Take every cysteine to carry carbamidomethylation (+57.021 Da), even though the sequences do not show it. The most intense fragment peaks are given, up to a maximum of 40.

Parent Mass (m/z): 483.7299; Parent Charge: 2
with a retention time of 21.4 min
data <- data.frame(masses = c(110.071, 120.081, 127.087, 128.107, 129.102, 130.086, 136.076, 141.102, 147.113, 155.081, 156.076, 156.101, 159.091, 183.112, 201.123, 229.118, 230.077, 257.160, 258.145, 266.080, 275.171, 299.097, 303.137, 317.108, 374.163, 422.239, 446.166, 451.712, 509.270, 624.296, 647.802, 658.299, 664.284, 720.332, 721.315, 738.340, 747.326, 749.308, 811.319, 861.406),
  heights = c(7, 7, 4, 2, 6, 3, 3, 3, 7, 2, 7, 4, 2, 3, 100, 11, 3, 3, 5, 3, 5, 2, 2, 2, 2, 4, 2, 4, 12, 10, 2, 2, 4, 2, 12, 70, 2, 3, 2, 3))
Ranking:
#1 DINDSFQK (0.99)
PTMs: none
Theoretical neutral mass: 965.4454 Da
Precursor mass error: -0.2 ppm
Share of listed intensity explained: 80%
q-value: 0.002
Observed mass: 965.445 Da
Termini: one end was not made by the enzyme
Peaks accounted for: Imm-F at 120.081, y1-H2O at 129.102, y1-NH3 at 130.086, y1 at 147.113, a2 at 201.123, b2 at 229.118, int ND at 230.077, y2-H2O at 257.160, y2-NH3 at 258.145, y2 at 275.171, int NDS-H2O at 299.097, int NDS at 317.108, y3 at 422.239, y4 at 509.270, y5 at 624.296, y6-H2O at 720.332, y6-NH3 at 721.315, y6 at 738.340

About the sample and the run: Sample conditions: run type: standard; material: synthetic tryptic peptide pool. Instrument and fragmentation method: Orbitrap Fusion ETD, HCD. Origin: chemical peptide synthesis.